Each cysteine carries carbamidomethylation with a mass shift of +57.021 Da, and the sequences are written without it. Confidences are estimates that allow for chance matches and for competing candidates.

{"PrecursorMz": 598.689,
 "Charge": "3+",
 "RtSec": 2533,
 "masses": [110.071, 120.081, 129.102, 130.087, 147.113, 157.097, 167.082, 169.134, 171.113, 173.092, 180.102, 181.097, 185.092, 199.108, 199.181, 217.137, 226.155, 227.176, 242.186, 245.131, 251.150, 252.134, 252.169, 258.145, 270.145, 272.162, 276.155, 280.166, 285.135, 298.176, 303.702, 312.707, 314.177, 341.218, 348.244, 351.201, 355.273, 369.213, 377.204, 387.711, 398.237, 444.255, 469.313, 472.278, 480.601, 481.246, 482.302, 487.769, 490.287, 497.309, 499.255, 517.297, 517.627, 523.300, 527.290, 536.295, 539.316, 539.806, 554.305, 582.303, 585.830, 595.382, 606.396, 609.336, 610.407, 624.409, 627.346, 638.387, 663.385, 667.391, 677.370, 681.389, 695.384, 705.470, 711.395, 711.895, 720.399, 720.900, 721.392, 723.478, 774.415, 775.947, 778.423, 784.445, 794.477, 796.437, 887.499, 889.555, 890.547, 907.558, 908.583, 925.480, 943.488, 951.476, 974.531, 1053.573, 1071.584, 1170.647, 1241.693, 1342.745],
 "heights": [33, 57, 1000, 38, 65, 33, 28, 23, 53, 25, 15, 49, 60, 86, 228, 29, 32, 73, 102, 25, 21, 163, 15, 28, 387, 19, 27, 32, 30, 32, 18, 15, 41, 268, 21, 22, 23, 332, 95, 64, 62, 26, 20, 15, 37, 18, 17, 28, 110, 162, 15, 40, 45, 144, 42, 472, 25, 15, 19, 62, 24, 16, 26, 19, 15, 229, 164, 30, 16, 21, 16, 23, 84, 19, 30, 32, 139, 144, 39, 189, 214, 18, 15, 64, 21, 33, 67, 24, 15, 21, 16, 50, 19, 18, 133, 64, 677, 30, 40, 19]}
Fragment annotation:
y1 +K: 147.113
y2 +E: 276.155
y3 +T: 377.204
y4 +L: 490.287
y5 +H: 627.346
y5 2+: 314.177
y6 +F: 774.415
y6 2+: 387.711
y7 +I: 887.499
y7 2+: 444.255
y8 +S: 974.531
y8 2+: 487.769
y9 +P: 1071.584
y9 2+: 536.295
y10 +V: 1170.647
y10 2+: 585.830
y11 +A: 1241.693
y12 +T: 1342.745
y13 2+ +P: 720.399
y13 3+: 480.601
y14 2+ +K: 784.445
y14 3+: 523.300
b2 +LL: 227.176
b3 +K: 355.273
b6 +PTA: 624.409
b6 2+: 312.707
b7 +V: 723.478
b9 +PS: 907.558
y1-H2O: 129.102
y1-NH3: 130.087
y2-H2O: 258.145
y3-H2O 2+: 180.102
y4-H2O: 472.278
y5-H2O: 609.336
y9-H2O: 1053.573
y9-H2O 2+: 527.290
y13-H2O 2+: 711.395
b3-H2O 2+: 169.134
b6-H2O: 606.396
b6-H2O 2+: 303.702
b7-H2O: 705.470
b9-H2O: 889.555
a2: 199.181
int. PS-CO: 157.097
int. PS-H2O: 167.082
int. AV: 171.113
int. TA: 173.092
int. PT-H2O: 181.097
int. PS: 185.092
int. PT: 199.108
int. KP: 226.155
int. LK: 242.186
int. HL: 251.150
int. PTA-H2O: 252.134
int. PTA: 270.145
int. TAV: 272.162
int. PSI-H2O: 280.166
int. FH: 285.135
int. PSI: 298.176
int. PTAV: 369.213
int. KPTA: 398.237
int. PSIFH: 582.303
int. PSIFHL: 695.384
immonium H: 110.071
immonium F: 120.081
y13-H2O 2+ isotope: 711.895
y13 2+ isotope: 720.900
Sequence: LLKPTAVPSIFHLTEK 0.99
Elemental formula: C85H140N20O22
Monoisotopic mass: 1793.0451 Da
Intensity explained: 86%
Cleavages seen: 14 of 15
Precursor neutral mass: 1793.045 Da
Residues whose order the peaks leave open: none

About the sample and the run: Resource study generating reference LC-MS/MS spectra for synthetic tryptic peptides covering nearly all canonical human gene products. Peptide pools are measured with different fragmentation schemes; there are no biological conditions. Conditions of this sample: run type: standard. The spectra were recorded with HCD fragmentation. No biological sample was used; the peptides were synthesised.